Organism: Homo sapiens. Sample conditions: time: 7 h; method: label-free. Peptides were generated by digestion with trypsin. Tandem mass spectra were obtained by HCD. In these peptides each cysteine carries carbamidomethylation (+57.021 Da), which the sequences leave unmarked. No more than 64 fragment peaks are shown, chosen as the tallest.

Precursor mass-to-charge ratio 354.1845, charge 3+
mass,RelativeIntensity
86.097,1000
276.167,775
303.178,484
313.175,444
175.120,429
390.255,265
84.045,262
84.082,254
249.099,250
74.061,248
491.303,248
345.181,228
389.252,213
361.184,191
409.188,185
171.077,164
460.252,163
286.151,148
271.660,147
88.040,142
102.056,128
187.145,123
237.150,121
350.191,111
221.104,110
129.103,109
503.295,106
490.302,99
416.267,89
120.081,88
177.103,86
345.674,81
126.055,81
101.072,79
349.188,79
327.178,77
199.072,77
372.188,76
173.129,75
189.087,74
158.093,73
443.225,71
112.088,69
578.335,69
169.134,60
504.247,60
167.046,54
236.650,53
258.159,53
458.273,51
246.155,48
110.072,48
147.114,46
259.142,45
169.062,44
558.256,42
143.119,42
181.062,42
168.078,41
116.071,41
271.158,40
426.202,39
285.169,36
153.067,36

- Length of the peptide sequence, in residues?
  Residues: 9.

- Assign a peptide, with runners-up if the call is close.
  - KQDADSLQR: confident, 99%

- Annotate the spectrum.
  imm Q-17 84.045; imm K-17 84.082; imm L/I 86.097; imm D 88.040; imm Q 101.072; imm R-17 112.088; y1-17 158.093; y1 175.120; y2-18 285.169; y2-17 286.151; y2 303.178; y6^2 345.181; b3 372.188; y3 416.267; b4-17 426.202; b4 443.225; y4 503.295; b5 558.256

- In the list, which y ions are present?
  y1, y2, y3, y4 and y6.

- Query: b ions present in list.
  b3, b4 and b5.

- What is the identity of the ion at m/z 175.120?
  At m/z 175.120: y1, corresponding to the last residue (R), charge 1+.